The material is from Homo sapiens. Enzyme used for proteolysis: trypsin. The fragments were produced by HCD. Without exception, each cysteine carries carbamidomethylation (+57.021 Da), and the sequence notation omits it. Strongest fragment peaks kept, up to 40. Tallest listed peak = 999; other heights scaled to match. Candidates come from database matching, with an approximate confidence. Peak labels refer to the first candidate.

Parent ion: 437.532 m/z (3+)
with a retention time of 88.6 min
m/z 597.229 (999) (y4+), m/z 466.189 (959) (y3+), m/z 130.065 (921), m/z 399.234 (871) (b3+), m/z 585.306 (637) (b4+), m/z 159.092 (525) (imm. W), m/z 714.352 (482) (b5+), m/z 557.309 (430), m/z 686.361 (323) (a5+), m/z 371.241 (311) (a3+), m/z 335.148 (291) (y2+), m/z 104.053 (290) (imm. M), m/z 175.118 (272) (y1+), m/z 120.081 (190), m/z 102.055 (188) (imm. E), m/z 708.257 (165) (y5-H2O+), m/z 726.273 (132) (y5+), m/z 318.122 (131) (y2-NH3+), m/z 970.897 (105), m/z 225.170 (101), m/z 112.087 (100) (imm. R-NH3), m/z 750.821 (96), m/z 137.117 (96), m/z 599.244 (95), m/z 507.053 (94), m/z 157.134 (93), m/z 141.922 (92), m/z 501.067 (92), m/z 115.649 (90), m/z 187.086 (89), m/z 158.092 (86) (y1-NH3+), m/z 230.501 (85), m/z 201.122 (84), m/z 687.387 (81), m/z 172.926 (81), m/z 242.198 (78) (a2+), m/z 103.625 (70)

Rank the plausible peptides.
RLEWEMMCR
Confidence in the match: near certain
Other possibilities: none close

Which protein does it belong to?
RRP15-like protein (RRP15, Q9Y3B9), residues 139 to 147.

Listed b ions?
b3, b4 and b5.

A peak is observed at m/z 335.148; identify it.
The signal at m/z 335.148 is annotated y2+: the last 2 residues (CR), charge 1+.